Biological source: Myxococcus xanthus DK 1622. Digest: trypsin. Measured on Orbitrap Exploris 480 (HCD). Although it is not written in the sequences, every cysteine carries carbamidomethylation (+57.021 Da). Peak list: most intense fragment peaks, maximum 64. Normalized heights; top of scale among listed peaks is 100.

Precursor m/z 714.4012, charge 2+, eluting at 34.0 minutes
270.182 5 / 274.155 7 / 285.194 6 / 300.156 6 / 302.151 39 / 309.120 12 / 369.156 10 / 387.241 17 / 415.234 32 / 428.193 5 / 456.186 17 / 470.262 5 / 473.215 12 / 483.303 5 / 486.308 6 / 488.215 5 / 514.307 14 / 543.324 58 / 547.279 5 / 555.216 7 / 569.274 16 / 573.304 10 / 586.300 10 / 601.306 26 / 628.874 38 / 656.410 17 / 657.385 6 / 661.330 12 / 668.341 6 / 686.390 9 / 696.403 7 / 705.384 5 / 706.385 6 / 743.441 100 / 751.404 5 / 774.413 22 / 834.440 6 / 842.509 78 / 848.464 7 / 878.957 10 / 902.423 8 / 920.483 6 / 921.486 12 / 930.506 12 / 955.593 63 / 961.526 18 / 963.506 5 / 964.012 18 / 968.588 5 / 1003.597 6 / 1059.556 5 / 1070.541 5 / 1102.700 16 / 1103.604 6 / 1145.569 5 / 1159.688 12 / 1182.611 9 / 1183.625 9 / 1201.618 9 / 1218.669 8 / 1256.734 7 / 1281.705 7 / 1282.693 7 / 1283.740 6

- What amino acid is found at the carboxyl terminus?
  It is arginine (R).

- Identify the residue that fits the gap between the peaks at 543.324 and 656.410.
  The peaks are 113.086 apart, matching leucine or isoleucine (L/I) with residue mass 113.084.

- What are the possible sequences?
  GNPGFLVSIPASLR - 95%

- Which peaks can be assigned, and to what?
  PGF internal 302.151
b4-NH3 309.120
PGFL internal 415.234
b5-NH3 456.186
b5 473.215
PGFLV internal 514.307
y5 543.324
b6-NH3 569.274
b6 586.300
y12^2 628.874
y6 656.410
b7-NH3 668.341
y7 743.441
y8 842.509
y9 955.593
y11 1159.688
y12 1256.734

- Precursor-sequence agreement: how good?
  m/z (calc) = 714.4039; error = -3.8 ppm.

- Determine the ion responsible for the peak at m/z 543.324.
  m/z 543.324, ion y5, the last 5 residues (PASLR), charge 1+.

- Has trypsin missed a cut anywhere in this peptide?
  No site was missed.

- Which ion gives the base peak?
  You are looking at y7 at m/z 743.441, which corresponds to the last 7 residues (SIPASLR), charge 1+.